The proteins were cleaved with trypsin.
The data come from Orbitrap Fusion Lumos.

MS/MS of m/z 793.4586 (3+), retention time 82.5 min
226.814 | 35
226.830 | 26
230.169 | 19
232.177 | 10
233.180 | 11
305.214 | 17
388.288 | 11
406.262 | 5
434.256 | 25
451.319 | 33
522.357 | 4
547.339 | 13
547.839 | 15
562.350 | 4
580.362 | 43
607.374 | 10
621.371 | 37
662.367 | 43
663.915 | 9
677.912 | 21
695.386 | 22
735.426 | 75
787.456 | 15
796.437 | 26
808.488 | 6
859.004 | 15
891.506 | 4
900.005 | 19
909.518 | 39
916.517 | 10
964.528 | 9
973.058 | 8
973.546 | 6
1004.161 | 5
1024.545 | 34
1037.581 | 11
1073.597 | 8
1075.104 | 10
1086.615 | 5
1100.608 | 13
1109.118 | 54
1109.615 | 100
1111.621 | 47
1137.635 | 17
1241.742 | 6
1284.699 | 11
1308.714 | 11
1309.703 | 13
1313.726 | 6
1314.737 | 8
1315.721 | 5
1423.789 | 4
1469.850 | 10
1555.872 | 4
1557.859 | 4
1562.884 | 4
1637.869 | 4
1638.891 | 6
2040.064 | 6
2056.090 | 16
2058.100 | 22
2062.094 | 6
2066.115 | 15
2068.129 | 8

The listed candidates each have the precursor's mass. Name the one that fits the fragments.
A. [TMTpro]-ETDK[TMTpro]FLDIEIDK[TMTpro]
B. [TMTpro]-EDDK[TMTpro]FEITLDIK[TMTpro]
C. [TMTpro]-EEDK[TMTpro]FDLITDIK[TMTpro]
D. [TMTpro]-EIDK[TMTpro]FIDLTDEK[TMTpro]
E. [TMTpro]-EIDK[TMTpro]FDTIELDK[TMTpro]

Select D ([TMTpro]-EIDK[TMTpro]FIDLTDEK[TMTpro]).

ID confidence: near certain, 99%
Ions assigned: tag ion (305.214); a1 (406.262); b1 (434.256); y1 (451.319); b2 (547.339); b4^2+ (547.839); y2-H2O (562.350); y2 (580.362); b5^2+ (621.371); b3 (662.367); b6^2+ (677.912); y3 (695.386); b7^2+ (735.426); precursor-H2O^3+ (787.456); y4 (796.437); int. IDK[TMTpro]F (808.488); y9^2+ (859.004); y5-H2O (891.506); b10^2+ (900.005); y5 (909.518); y10^2+ (916.517); b11^2+ (964.528); y11^2+ (973.058); y6 (1024.545); y7 (1137.635); b5 (1241.742); y8 (1284.699); b7 (1469.850)